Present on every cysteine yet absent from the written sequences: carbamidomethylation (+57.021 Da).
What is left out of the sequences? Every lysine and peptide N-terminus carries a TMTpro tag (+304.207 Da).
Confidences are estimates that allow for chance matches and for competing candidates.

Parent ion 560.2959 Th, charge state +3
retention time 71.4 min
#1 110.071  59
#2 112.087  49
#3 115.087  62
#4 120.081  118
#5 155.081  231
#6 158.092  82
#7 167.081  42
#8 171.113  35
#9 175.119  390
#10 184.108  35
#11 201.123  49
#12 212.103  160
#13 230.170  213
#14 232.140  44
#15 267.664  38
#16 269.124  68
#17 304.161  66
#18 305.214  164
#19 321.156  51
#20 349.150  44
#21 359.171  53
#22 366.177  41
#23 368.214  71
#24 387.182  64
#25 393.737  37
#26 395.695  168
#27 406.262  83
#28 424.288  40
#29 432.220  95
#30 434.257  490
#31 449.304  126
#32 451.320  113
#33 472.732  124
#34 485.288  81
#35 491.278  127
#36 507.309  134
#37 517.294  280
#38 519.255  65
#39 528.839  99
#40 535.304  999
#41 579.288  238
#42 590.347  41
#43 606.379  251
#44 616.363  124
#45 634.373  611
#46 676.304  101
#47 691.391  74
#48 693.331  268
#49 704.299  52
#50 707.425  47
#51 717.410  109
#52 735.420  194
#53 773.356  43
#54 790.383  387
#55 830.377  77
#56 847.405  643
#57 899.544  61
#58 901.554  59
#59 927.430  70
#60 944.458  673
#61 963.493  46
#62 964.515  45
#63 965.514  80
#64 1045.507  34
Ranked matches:
1. ETVTPGPNFQER, 99%
Error: +0.7 ppm; Explained intensity: 81%; Bonds covered: 11 of 11; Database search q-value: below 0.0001; Taxon: Homo sapiens; Observed mass: 1677.866 Da
Annotated peaks:
#1 110.071  59 <none>
#2 112.087  49 <Imm-R-NH3>
#3 115.087  62 <none>
#4 120.081  118 <Imm-F>
#5 155.081  231 <PG internal>
#6 158.092  82 <y1-NH3+>
#7 167.081  42 <none>
#8 171.113  35 <none>
#9 175.119  390 <y1+>
#10 184.108  35 <PN-CO internal>
#11 201.123  49 <TV internal>
#12 212.103  160 <PN internal>
#13 230.170  213 <none>
#14 232.140  44 <none>
#15 267.664  38 <none>
#16 269.124  68 <GPN internal>
#17 304.161  66 <y2+>
#18 305.214  164 <intact tag>
#19 321.156  51 <none>
#20 349.150  44 <none>
#21 359.171  53 <PNF internal>
#22 366.177  41 <PGPN internal>
#23 368.214  71 <none>
#24 387.182  64 <y6-NH3++>
#25 393.737  37 <none>
#26 395.695  168 <y6++>
#27 406.262  83 <a1+>
#28 424.288  40 <none>
#29 432.220  95 <y3+>
#30 434.257  490 <b1+>
#31 449.304  126 <none>
#32 451.320  113 <none>
#33 472.732  124 <y8++>
#34 485.288  81 <none>
#35 491.278  127 <none>
#36 507.309  134 <a2+>
#37 517.294  280 <b2-H2O+>
#38 519.255  65 <none>
#39 528.839  99 <none>
#40 535.304  999 <b2+>
#41 579.288  238 <y4+>
#42 590.347  41 <none>
#43 606.379  251 <a3+>
#44 616.363  124 <b3-H2O+>
#45 634.373  611 <b3+>
#46 676.304  101 <y5-NH3+>
#47 691.391  74 <none>
#48 693.331  268 <y5+>
#49 704.299  52 <none>
#50 707.425  47 <a4+>
#51 717.410  109 <b4-H2O+>
#52 735.420  194 <b4+>
#53 773.356  43 <y6-NH3+>
#54 790.383  387 <y6+>
#55 830.377  77 <y7-NH3+>
#56 847.405  643 <y7+>
#57 899.544  61 <none>
#58 901.554  59 <none>
#59 927.430  70 <y8-NH3+>
#60 944.458  673 <y8+>
#61 963.493  46 <none>
#62 964.515  45 <none>
#63 965.514  80 <none>
#64 1045.507  34 <y9+>

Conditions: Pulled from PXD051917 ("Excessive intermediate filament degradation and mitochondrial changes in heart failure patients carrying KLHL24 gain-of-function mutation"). The material is from Homo sapiens. The digest was prepared with trypsin. MS2 spectra: HCD, acquired on Orbitrap Exploris 480.